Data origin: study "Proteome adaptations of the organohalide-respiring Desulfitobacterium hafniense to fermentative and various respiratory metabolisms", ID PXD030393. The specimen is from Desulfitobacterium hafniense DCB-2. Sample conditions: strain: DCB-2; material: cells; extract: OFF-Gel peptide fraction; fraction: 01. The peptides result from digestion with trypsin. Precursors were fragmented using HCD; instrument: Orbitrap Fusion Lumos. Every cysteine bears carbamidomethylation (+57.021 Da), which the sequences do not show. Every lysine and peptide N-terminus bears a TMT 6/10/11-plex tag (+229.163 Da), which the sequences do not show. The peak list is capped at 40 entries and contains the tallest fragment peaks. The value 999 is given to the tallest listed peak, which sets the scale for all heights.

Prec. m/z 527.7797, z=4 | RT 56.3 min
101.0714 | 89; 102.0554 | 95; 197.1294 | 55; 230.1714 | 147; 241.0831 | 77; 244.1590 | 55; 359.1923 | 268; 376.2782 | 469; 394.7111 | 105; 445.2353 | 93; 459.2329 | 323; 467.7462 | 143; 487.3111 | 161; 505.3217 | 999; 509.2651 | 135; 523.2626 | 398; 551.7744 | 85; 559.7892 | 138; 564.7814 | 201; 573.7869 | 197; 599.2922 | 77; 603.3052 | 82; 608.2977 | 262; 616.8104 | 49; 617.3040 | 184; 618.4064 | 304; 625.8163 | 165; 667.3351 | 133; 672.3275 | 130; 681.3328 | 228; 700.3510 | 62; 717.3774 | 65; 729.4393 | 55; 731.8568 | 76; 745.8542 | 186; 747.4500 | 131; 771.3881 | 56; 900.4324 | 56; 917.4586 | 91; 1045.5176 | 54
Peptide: SREDAEQTSQEIEK
Assignment confidence: very strong
Mods: only the fixed ones | Formula: C81[13C]8H148N22[15N]2O34 | Bond coverage: 10 of 13 | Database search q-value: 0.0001 | Protein: Short-chain dehydrogenase/reductase SDR (Dhaf_3341, B8G2K9) | Residues: 38-51 | Protein's organism: Desulfitobacterium hafniense | Residues the ladder does not order: S1-D4
Assigned peaks:
101.07: immonium Q
102.06: immonium E
230.17: cleaved tag
244.16: y2-H2O 2+
359.19: b4 2+
376.28: y1
394.71: b5 2+
459.23: b6 2+
487.31: y2-H2O
505.32: y2
523.26: b7 2+
564.78: b8-H2O 2+
573.79: b8 2+
608.30: b9-H2O 2+
617.30: b9 2+
618.41: y3
672.33: b10-H2O 2+
681.33: b10 2+
700.35: b4-NH3
717.38: b4
729.44: y4-H2O
745.85: b11 2+
747.45: y4
771.39: b5-NH3
900.43: b6-NH3
917.46: b6
1045.52: b7